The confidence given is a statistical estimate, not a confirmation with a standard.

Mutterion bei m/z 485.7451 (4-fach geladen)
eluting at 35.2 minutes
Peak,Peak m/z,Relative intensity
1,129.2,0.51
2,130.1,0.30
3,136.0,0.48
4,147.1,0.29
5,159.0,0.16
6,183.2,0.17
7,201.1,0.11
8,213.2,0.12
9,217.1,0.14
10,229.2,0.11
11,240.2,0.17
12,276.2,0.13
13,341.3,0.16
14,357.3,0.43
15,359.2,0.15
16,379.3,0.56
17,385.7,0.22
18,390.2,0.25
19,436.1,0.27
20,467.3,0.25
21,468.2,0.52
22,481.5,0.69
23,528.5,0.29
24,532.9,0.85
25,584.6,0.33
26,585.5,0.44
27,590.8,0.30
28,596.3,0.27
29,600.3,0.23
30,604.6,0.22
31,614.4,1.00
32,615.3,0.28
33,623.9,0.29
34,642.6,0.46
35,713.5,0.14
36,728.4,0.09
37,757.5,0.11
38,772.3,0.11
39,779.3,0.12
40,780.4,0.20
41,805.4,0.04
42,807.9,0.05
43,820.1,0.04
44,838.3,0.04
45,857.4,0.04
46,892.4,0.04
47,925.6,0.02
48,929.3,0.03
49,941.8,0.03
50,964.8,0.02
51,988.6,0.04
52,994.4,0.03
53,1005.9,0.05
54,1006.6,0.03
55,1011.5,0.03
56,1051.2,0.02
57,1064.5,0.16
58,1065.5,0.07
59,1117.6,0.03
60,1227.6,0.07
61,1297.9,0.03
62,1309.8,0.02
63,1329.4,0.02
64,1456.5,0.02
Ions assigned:
147.1 → y1
357.3 → y3
614.4 → y5
713.5 → y6
379.3 → y9(3+)
359.2 → b3
468.2 → b7(2+)
1064.5 → b8
532.9 → b8(2+)
1227.6 → b9
728.4 → b11(2+)
129.2 → y1-18
467.3 → y4-18
596.3 → y5-18
988.6 → y8-17
1117.6 → y9-17
481.5 → precursor-18(4+)
136.0 → imm Y
615.3 → y5 13C
1065.5 → b8 13C
Sequence: SDRHFYEEYVEKPLK [99%]
Chemical formula: C89H130N22O27; Precursor mass error: +1.9 ppm; Bond coverage: 9 of 14; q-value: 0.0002; From protein: Bromodomain-containing protein 7 (Brd7, O88665); Precursor neutral mass: 1938.951 Da; Order not fixed by the main ion series: S1-R3, H4-Y6, P13-L14

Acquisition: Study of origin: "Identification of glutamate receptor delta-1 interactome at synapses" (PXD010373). Sample: Mus musculus. Protease for the digest: trypsin. Measured on Orbitrap Fusion Lumos (HCD). Fragment m/z values are accurate only to about 0.5.